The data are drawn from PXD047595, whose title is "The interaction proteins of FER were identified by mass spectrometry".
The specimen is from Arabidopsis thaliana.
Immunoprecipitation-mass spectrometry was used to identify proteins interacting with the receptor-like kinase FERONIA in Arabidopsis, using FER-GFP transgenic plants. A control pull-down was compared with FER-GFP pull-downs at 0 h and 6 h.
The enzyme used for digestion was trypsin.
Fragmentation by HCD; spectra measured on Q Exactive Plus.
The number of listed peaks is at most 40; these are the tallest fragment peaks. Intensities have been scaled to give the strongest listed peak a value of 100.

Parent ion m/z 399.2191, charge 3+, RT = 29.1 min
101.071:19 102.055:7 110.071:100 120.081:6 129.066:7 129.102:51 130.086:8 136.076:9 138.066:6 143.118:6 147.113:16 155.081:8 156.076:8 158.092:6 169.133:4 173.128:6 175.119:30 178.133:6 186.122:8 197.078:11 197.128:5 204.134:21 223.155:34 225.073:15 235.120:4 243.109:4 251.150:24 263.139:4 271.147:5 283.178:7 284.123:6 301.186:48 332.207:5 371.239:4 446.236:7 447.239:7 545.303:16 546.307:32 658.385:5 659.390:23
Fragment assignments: [(147.113, "y1+"), (204.134, "y2+"), (301.186, "y3+"), (129.066, "b2+"), (129.102, "y1-H2O+"), (130.086, "y1-NH3+"), (186.122, "y2-H2O+"), (283.178, "y3-H2O+"), (120.081, "b3-H2O++"), (101.071, "a2+"), (243.109, "internal GGQ"), (284.123, "internal PGE"), (102.055, "E immonium")]
Sequences that fit:
  GAKPGEGGQLPGK | probable, 85%
Modified residues: none
Chemical formula: C51H86N16O17
Bond coverage: 4 of 12
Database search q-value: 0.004
Precursor neutral mass: 1194.635 Da
Cleavage: one end was not made by the enzyme
Order not fixed by the main ion series: G1-A2, K3-L10